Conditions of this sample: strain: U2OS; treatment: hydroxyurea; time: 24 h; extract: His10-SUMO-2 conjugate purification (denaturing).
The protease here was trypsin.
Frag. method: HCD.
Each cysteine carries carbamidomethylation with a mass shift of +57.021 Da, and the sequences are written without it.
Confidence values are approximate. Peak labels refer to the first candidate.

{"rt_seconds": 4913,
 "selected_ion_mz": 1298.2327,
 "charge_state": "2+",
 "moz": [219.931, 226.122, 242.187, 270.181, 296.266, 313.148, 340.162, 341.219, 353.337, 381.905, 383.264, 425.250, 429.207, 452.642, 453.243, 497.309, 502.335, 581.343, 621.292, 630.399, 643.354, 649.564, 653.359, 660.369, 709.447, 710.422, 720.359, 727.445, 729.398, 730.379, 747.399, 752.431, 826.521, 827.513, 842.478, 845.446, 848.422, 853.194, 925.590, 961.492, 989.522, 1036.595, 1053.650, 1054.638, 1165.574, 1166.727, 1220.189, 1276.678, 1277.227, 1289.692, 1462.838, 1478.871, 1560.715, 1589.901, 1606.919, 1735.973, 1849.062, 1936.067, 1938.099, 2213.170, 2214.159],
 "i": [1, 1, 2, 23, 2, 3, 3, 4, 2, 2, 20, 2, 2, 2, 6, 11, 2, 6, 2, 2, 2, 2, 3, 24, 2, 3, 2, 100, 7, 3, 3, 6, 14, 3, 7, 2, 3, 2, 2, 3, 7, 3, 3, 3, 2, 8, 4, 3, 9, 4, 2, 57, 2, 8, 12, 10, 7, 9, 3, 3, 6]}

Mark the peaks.
502.335,y4
630.399,y5 +Q
727.445,y6 +P
826.521,y7 +V
925.590,y8 +V
1053.650,y9 +Q
1166.727,y10 +L
1478.871,y13 +PSQ
1606.919,y14 +Q
1735.973,y15 +E
1849.062,y16 +L
1936.067,y17 +S
2213.170,y19 +NY
1220.189,y21++ +II
270.181,b2 +(+43.01)-II
383.264,b3 +I
497.309,b4 +N
660.369,b5 +Y
747.399,b6 +S
989.522,b8 +LE
710.422,y6-NH3
1036.595,y9-NH3
1589.901,y14-NH3
643.354,b5-NH3
729.398,b6-H2O
730.379,b6-NH3
842.478,b7-H2O
242.187,a2
1289.692,precursor-NH3++
313.148,QPS internal
340.162,PQN internal
341.219,IIN internal
453.243,PQNL internal
581.343,PQNLK internal
653.359,PSQLQV internal
2214.159,y19 M+1

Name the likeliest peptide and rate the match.
#1 (+43.01)-IIINYSLEQPSQLQVVPQNLKK 99%

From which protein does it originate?
Zinc finger E-box-binding homeobox 1 (ZEB1, P37275), residues 473 to 494.

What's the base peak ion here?
Peak at m/z 727.445, assigned y6: the last 6 residues (PQNLKK), charge 1+.

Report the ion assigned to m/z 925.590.
The identity of the m/z 925.590 peak is y8: the last 8 residues (VVPQNLKK), charge 1+.

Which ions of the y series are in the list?
y4, y5, y6, y7, y8, y9, y10, y13, y14, y15, y16, y17, y19 and y21.